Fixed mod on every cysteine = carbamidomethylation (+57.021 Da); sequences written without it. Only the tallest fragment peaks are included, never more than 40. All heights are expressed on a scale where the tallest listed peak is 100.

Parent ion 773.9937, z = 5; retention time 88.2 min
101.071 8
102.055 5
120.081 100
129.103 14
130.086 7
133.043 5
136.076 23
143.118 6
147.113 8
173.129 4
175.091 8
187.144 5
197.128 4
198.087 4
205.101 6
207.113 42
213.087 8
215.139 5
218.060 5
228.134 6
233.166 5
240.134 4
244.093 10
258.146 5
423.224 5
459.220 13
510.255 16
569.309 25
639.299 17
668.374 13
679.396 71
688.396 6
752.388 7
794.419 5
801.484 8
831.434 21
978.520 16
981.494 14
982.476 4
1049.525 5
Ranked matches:
1. TVRPDVYFACGISGAIQHLAGMEESDFIIAINKDK	60%
Measured neutral mass: 3864.932 Da
Explained peaks:
101.071  Q immonium
102.055  E immonium
120.081  F immonium
129.103  y1-H2O
130.086  y1-NH3
133.043  C(cam) immonium
136.076  Y immonium
147.113  y1
173.129  a2
213.087  internal PD
218.060  internal CG
228.134  internal IN
240.134  internal GIS-H2O
258.146  internal GIS
569.309  b5
668.374  b6
688.396  y6
752.388  y13-H2O++
801.484  y7
831.434  b7
978.520  b8
1049.525  b9
Further peaks fit a co-eluting peptide: MANESFTLSDMLTQLESFEK [z=3] - y3 423.224, y4 510.255, y5 639.299, y8 981.494

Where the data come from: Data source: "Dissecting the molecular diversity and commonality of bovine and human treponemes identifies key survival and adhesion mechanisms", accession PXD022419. Experimental condition: material: cell pellet. The sample was digested using trypsin. MS used: Q Exactive.